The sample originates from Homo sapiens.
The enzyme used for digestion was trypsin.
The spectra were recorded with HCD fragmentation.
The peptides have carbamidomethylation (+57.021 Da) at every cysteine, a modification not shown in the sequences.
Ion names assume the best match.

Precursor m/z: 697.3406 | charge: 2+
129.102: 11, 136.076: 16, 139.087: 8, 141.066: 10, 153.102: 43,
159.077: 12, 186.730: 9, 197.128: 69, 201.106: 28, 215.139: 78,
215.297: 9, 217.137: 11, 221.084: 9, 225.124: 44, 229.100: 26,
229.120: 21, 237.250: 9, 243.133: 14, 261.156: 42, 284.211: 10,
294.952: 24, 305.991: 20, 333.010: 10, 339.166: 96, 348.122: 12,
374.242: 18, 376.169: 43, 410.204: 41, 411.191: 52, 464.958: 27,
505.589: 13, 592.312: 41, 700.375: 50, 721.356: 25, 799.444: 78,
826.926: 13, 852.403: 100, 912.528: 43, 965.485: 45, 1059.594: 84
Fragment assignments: 261.156 (y2 +NK) | 374.242 (y3 +L) | 592.312 (y5 +SM) | 721.356 (y6 +E) | 852.403 (y7 +M) | 965.485 (y8 +I) | 243.133 (b2 +EL) | 129.102 (y1-18) | 225.124 (b2-18) | 339.166 (b3-18) | 410.204 (b4-18) | 411.191 (b4-17) | 215.139 (a2) | 348.122 (int. MES)
Rank 1: ELNAIMESMLNK isolated at M+1 65%; ELN[+0.9840]AIMESMLNK 25%
The extra dalton could be deamidation or an isotope peak.